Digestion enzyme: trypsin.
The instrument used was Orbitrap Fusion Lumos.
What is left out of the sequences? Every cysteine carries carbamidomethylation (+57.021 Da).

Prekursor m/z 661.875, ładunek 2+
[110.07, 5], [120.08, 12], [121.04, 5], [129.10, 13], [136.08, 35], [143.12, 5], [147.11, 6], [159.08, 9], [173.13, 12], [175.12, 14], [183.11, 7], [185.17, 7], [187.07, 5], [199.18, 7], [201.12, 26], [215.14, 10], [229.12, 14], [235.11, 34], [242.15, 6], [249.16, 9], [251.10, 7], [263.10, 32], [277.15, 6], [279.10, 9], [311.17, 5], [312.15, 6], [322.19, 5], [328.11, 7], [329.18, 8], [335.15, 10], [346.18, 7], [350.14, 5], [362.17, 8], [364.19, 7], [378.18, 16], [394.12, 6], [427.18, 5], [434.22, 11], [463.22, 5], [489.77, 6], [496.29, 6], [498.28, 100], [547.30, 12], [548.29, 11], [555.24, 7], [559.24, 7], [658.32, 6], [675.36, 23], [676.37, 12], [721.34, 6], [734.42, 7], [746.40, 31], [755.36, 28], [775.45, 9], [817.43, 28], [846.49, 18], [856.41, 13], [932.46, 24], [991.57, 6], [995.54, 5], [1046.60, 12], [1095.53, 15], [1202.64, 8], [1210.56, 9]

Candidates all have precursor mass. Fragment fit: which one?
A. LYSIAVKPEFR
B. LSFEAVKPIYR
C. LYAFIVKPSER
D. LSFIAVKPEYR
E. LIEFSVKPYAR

Candidate A: LYSIAVKPEFR. b and y ions matched to peaks: 9 for A, 3 for B, 3 for C, 2 for D and 1 for E.

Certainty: confident
Labelled peaks: 175.12 = y1; 322.19 = y2; 548.29 = y4; 676.37 = y5; 775.45 = y6; 846.49 = y7; 1046.60 = y9; 277.15 = b2; 364.19 = b3; 346.18 = b3-H2O; 249.16 = a2; 120.08 = immonium F; 136.08 = immonium Y